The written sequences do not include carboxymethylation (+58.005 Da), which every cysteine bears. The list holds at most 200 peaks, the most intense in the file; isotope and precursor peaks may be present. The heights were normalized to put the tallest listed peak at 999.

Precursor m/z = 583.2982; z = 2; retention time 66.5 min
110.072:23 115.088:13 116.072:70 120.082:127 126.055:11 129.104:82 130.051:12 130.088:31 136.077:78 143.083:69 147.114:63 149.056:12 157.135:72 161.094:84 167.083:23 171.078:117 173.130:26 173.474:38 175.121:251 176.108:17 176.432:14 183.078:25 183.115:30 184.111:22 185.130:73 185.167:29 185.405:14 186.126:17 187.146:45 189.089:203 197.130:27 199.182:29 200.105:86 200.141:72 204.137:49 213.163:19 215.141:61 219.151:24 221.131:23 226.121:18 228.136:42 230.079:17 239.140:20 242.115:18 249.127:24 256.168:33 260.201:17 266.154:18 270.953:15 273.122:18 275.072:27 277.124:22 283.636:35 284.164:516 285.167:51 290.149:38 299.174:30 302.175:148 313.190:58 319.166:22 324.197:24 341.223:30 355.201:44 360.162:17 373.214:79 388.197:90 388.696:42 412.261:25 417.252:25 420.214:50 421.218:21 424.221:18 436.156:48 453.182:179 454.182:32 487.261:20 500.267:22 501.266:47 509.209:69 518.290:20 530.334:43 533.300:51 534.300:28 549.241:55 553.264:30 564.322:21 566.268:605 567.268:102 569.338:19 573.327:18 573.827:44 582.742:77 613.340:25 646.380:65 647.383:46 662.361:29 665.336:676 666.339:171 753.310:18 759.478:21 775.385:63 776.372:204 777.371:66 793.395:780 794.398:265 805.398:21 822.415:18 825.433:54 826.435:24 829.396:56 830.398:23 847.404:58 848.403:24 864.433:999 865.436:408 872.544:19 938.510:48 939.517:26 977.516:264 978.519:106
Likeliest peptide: STLAQVIM(+31.99)DR (confidence 90%)
Mods: dioxidation on M8
Formula: C47H84N14O18S
Mass error: +0.8 ppm
Explained intensity: 76%
Bonds covered: 8 of 9
What each peak is: 157.135 is internal LA-CO, 161.094 is a2, 171.078 is b2-H2O, 175.121 is y1, 185.130 is internal LA, 185.167 is internal VI-CO, 187.146 is internal TL-CO, 189.089 is b2, 197.130 is internal TL-H2O, 200.105 is internal AQ, 200.141 is internal QV-CO, 213.163 is internal VI, 215.141 is internal TL, 228.136 is internal QV, 273.122 is y2-NH3, 277.124 is internal IM(+31.99), 284.164 is b3-H2O, 285.167 is b3-H2O isotope, 290.149 is y2, 299.174 is internal AQV, 302.175 is b3, 313.190 is internal LAQ, 341.223 is internal QVI, 355.201 is b4-H2O, 373.214 is b4, 388.197 is y6-H2O(2+), 388.696 is y6-H2O(2+) isotope, 412.261 is internal LAQV, 436.156 is y3-NH3, 453.182 is y3, 454.182 is y3 isotope, 501.266 is b5, 549.241 is y4-NH3, 566.268 is y4, 567.268 is y4 isotope, 665.336 is y5, 666.339 is y5 isotope, 775.385 is y6-H2O, 776.372 is y6-NH3, 777.371 is y6-NH3 isotope, 793.395 is y6, 794.398 is y6 isotope, 847.404 is y7-NH3, 848.403 is y7-NH3 isotope, 864.433 is y7, 865.436 is y7 isotope, 977.516 is y8, 978.519 is y8 isotope

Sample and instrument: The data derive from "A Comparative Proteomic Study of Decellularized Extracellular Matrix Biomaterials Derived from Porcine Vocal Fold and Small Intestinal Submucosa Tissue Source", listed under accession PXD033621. The sample under study is from Sus scrofa. Enzymatic digestion was performed using trypsin. Tandem mass spectra were obtained on Orbitrap Fusion.